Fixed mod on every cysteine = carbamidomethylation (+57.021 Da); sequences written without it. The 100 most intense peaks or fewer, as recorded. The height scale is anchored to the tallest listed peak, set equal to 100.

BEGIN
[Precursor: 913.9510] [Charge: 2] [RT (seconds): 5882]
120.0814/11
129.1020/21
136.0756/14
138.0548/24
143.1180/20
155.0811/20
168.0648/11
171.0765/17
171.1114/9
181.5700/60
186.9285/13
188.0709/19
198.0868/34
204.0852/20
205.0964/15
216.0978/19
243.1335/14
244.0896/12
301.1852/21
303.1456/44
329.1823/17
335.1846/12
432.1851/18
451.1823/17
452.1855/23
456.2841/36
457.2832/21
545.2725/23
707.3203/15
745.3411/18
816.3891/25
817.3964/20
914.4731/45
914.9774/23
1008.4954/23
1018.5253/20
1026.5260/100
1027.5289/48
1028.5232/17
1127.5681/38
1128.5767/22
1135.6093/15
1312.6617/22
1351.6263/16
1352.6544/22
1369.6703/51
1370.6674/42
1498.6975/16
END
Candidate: ASGLEGGQTPIAAEIEHF
Confidence: 0.99
Modifications: none
Formula: C80H123N21O28
Protein: Sodium/potassium-transporting ATPase subunit alpha-1 (ATP1A1, P05023)
Position in protein: 274-291
Peak annotations: [(1026.5260, "y9"), (1369.6703, "y13"), (1027.5289, "y9 13C"), (303.1456, "y2"), (1370.6674, "y13 13C"), (1127.5681, "y10"), (198.0868, "b3-H2O"), (816.3891, "y7"), (545.2725, "y4"), (1128.5767, "y10 13C"), (1312.6617, "y12"), (1352.6544, "y13-NH3"), (301.1852, "a4"), (817.3964, "y7 13C"), (143.1180, "int. GL-CO"), (216.0978, "b3"), (432.1851, "y3"), (745.3411, "y6"), (1028.5232, "y9 13C2"), (329.1823, "b4"), (1498.6975, "y14"), (243.1335, "int. LE"), (120.0814, "Imm-F"), (171.1114, "int. GL")]

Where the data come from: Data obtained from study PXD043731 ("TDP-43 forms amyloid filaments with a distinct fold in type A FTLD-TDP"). The material is from Homo sapiens. Digestion: chymotrypsin. MS/MS on Orbitrap Eclipse, fragmentation by HCD.